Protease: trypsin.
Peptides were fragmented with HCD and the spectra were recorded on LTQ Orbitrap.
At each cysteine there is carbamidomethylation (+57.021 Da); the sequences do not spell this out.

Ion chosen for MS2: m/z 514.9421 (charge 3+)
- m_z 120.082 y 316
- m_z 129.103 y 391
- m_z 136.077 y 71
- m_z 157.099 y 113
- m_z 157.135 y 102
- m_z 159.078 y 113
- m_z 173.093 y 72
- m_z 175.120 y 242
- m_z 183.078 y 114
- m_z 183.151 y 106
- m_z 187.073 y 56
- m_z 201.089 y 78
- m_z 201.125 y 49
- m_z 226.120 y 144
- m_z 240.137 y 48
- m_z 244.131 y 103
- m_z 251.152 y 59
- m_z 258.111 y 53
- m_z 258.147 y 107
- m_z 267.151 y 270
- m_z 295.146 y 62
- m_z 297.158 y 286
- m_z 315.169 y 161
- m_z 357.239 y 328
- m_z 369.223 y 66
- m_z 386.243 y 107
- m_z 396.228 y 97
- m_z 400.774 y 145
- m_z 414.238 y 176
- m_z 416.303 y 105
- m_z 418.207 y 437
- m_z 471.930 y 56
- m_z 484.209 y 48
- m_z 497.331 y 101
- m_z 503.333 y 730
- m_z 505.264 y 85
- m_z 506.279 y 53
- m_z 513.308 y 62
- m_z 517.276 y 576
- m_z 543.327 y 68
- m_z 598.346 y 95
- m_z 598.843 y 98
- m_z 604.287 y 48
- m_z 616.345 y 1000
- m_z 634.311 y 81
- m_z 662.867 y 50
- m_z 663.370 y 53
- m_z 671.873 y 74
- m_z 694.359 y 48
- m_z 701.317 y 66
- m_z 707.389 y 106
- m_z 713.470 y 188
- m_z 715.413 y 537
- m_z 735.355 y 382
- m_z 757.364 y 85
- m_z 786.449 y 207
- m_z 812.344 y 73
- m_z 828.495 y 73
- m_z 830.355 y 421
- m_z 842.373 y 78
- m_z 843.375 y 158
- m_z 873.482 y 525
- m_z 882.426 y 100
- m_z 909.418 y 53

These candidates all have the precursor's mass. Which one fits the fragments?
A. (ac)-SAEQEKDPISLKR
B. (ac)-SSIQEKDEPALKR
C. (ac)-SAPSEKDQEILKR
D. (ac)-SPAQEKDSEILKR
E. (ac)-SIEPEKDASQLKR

Chosen: A ((ac)-SAEQEKDPISLKR). Matched b and y ions by option: 11 for A, 3 for B, 5 for C, 3 for D and 3 for E.

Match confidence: very high
What each peak is:
m/z 173.09: a2
m/z 175.12: y1
m/z 183.08: b2-H2O
m/z 201.09: b2
m/z 357.24: y6++
m/z 416.30: y3
m/z 471.93: y12+++
m/z 503.33: y4
m/z 543.33: y9++
m/z 598.35: y10-H2O++
m/z 598.84: y10-NH3++
m/z 662.87: y11-H2O++
m/z 663.37: y11-NH3++
m/z 671.87: y11++
m/z 707.39: y12++
m/z 713.47: y6
m/z 812.34: b7-H2O
m/z 828.50: y7
m/z 830.36: b7
Probable co-eluting peptide: GVSAVVVGADR, charge 2, m/z 515.29; its peaks: b2 157.10, b3 244.13, b4 315.17, b5 414.24, y4 418.21, b6 513.31, y5 517.28, y6 616.35, y7 715.41, y8 786.45, y9 873.48